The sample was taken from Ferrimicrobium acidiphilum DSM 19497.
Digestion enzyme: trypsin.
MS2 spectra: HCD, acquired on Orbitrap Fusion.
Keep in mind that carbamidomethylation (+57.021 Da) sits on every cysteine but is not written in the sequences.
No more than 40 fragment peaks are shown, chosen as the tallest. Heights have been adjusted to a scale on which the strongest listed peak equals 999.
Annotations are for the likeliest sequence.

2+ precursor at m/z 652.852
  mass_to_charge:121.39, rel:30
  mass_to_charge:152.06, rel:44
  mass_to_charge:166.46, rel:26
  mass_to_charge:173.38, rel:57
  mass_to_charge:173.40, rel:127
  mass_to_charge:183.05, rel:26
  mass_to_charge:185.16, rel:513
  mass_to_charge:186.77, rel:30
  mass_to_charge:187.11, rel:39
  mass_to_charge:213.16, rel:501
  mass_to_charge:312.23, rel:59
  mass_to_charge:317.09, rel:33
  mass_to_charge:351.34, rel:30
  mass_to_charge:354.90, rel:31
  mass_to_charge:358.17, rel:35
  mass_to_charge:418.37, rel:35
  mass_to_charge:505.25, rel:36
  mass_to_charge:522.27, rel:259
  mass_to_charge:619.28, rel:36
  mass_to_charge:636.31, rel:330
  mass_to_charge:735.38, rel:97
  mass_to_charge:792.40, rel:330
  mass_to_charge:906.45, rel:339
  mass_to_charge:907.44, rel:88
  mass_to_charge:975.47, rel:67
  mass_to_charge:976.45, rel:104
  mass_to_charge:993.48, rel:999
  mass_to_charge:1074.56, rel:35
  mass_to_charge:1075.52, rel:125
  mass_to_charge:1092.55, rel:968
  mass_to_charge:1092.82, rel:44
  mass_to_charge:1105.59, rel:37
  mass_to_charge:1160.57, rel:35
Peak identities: 185.16 (a2+) | 187.11 (int. VS) | 213.16 (b2+) | 312.23 (b3+) | 358.17 (int. VSNG) | 505.25 (y4-NH3+) | 522.27 (y4+) | 619.28 (y5-NH3+) | 636.31 (y5+) | 735.38 (y6+) | 792.40 (y7+) | 906.45 (y8+) | 975.47 (y9-H2O+) | 976.45 (y9-NH3+) | 993.48 (y9+) | 1075.52 (y10-NH3+) | 1092.55 (y10+)
Matches:
- VIVSNGVNPSYR: 99%
Protein: Putative glycine dehydrogenase (Decarboxylating) subunit 1 (gcvPA, A0A0D8FYA5)
Residues: 158-169
Observed mass: 1303.689 Da
Residues whose order the peaks leave open: V1-I2, P9-R12